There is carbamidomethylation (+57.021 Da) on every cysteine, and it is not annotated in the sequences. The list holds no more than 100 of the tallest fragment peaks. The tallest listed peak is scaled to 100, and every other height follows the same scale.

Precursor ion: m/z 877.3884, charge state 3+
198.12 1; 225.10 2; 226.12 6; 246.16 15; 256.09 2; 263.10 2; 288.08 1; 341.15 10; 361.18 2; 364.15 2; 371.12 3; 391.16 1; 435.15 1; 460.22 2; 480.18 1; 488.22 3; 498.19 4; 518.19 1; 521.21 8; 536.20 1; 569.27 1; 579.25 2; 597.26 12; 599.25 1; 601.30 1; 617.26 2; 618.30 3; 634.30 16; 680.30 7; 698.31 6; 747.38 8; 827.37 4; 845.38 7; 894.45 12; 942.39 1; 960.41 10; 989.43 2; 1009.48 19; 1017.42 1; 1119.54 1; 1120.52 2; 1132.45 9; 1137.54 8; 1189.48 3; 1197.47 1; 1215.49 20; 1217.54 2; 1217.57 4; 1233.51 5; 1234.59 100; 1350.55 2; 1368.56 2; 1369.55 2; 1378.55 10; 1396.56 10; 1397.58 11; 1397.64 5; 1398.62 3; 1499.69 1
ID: HSASDVTFDGDTYPQDFILCDAR
Assignment confidence: 99%
Elemental formula: C113H164N30O41S | Calculated monoisotopic mass: 2629.1391 Da | Explained intensity: 90% | Protein match: FAD-binding domain-containing protein (SMACR_02762, A0A8S8ZFP4) | Order not shown by the fragments: H1-S2, A3-D5, A22-R23
Ion assignments: int. PQ-CO = 198.12 | b2+ = 225.10 | int. PQ = 226.12 | y2+ = 246.16 | int. FD = 263.10 | int. DGD = 288.08 | int. PQD = 341.15 | y3+ = 361.18 | int. TFD = 364.15 | int. QDF = 391.16 | int. FDGD = 435.15 | b5-H2O+ = 480.18 | int. PQDF = 488.22 | b5+ = 498.19 | y4+ = 521.21 | y9++ = 569.27 | b6-H2O+ = 579.25 | b6+ = 597.26 | int. PQDFI = 601.30 | b12++ = 617.26 | y5+ = 634.30 | b7-H2O+ = 680.30 | b7+ = 698.31 | y6+ = 747.38 | b8-H2O+ = 827.37 | b8+ = 845.38 | y7+ = 894.45 | b17++ = 942.39 | b9+ = 960.41 | a10+ = 989.43 | y8+ = 1009.48 | b10+ = 1017.42 | y9-H2O+ = 1119.54 | y9-NH3+ = 1120.52 | b11+ = 1132.45 | y9+ = 1137.54 | b12-H2O+ = 1215.49 | y10-NH3+ = 1217.57 | b12+ = 1233.51 | y10+ = 1234.59 | a13+ = 1368.56 | b13-H2O+ = 1378.55 | b13+ = 1396.56 | y11+ = 1397.64

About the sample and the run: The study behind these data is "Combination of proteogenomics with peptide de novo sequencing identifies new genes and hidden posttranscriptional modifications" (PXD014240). Derived from Sordaria macrospora. Recorded for this sample: strain: R19027 (wild type); genotype: wild type; genome: PRJNA391581; material: mycelium; time: 7 days; medium: BMM liquid medium; method: trypsin digestion, pH 8. enzyme=trypsin.